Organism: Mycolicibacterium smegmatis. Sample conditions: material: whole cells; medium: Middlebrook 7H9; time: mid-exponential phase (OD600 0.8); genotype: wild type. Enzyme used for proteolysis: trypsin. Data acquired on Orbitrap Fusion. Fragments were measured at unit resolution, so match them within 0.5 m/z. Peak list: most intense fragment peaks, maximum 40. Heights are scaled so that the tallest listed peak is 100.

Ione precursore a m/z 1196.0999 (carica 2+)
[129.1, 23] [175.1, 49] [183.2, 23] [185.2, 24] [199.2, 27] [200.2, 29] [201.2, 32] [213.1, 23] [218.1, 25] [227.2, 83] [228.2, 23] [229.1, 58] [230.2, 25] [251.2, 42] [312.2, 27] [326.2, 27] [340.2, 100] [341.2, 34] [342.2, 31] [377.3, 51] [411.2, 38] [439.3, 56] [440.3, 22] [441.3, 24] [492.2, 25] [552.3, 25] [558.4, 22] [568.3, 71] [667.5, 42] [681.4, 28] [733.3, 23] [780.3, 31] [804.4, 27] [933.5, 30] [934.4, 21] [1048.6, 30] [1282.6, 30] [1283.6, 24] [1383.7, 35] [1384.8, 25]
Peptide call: VELPELVEVTSFDEAGLADTTR
Assignment confidence: 0.99
Next best: -
PTMs: none; Precursor error: -0.0 ppm; Explained intensity: 51%; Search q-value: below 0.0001; Protein: Deoxyuridine 5'-triphosphate nucleotidohydrolase (dut, A0QW08); Protein's organism: Mycolicibacterium smegmatis; Stretches of unproven order: V1-E2, L3-P4, E8-V9, S11-F12, G16-A18
Fragment assignments:
[129.1, 23][unassigned] [175.1, 49][y1] [183.2, 23][unassigned] [185.2, 24][unassigned] [199.2, 27][unassigned] [200.2, 29][unassigned] [201.2, 32][a2] [213.1, 23][unassigned] [218.1, 25][unassigned] [227.2, 83][unassigned] [228.2, 23][unassigned] [229.1, 58][b2] [230.2, 25][unassigned] [251.2, 42][unassigned] [312.2, 27][unassigned] [326.2, 27][unassigned] [340.2, 100][unassigned] [341.2, 34][unassigned] [342.2, 31][unassigned] [377.3, 51][y3] [411.2, 38][a4] [439.3, 56][b4] [440.3, 22][b4 iso1] [441.3, 24][unassigned] [492.2, 25][y4] [552.3, 25][unassigned] [558.4, 22][unassigned] [568.3, 71][b5] [667.5, 42][unassigned] [681.4, 28][b6] [733.3, 23][y7] [780.3, 31][b7] [804.4, 27][y8] [933.5, 30][y9] [934.4, 21][y9 iso1] [1048.6, 30][y10] [1282.6, 30][y12] [1283.6, 24][y12 iso1] [1383.7, 35][y13] [1384.8, 25][y13 iso1]